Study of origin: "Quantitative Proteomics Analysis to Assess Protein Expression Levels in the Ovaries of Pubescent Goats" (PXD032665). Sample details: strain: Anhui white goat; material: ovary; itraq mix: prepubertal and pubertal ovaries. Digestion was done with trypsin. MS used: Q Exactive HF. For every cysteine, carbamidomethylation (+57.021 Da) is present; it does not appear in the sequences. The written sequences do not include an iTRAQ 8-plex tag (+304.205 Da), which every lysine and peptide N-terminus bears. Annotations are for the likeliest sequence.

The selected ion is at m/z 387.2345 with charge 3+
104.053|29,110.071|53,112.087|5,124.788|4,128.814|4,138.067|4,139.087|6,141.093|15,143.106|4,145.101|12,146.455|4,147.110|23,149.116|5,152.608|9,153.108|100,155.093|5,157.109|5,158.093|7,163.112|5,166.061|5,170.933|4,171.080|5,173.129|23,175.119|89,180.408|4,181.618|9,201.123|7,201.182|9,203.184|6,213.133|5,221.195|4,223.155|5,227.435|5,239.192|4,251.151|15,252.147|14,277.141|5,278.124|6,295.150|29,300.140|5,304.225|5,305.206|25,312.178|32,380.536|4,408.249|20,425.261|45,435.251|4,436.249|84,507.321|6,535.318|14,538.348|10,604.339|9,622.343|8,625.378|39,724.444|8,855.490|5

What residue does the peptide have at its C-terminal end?
R = arginine.

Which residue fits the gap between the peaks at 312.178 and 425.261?
The observed gap, 113.083, agrees with the residue mass of leucine or isoleucine (L/I), 113.084.

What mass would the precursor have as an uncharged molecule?
(m/z − 1.00728) × 3 = 1158.682 Da.

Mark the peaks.
175.12 y1, 312.18 y2, 425.26 y3, 213.13 y3 2+, 538.35 y4, 625.38 y5, 724.44 y6, 436.25 b1, 535.32 b2, 622.34 b3, 157.11 y1-H2O, 158.09 y1-NH3, 295.15 y2-NH3, 604.34 b3-H2O, 507.32 a2, 173.13 int. SI-CO, 201.12 int. SI, 223.16 int. IH-CO, 251.15 int. IH, 104.05 Imm-M, 110.07 Imm-H, 112.09 Imm-R-NH3

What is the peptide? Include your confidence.
MVSIIHR, confident, 99%